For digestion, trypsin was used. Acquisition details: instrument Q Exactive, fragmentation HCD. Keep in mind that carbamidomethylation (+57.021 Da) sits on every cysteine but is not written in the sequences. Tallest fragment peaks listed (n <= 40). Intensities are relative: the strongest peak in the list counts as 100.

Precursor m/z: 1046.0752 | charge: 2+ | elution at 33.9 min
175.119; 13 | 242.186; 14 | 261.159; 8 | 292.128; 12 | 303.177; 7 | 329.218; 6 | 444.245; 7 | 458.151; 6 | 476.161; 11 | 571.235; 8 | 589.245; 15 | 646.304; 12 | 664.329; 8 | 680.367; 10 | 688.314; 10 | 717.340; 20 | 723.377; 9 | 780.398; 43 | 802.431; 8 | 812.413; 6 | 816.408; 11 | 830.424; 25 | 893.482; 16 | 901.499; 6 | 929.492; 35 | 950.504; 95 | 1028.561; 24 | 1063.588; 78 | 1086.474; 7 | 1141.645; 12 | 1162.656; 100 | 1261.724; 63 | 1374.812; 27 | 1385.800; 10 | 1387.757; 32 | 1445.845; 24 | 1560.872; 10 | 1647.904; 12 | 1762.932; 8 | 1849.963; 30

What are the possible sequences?
IKSDSDALVVIGIGGSYLGAR, 0.99

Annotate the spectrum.
y1 at 175.119, b2 at 242.186, y3 at 303.177, b3 at 329.218, b4 at 444.245, b6 at 646.304, b7 at 717.340, y7 at 723.377, y8 at 780.398, a8 at 802.431, b8-H2O at 812.413, b8 at 830.424, y9 at 893.482, a9 at 901.499, b9 at 929.492, y10 at 950.504, b10 at 1028.561, y11 at 1063.588, b11 at 1141.645, y12 at 1162.656, y13 at 1261.724, y14 at 1374.812, y15 at 1445.845, y16 at 1560.872, y17 at 1647.904, y18 at 1762.932, y19 at 1849.963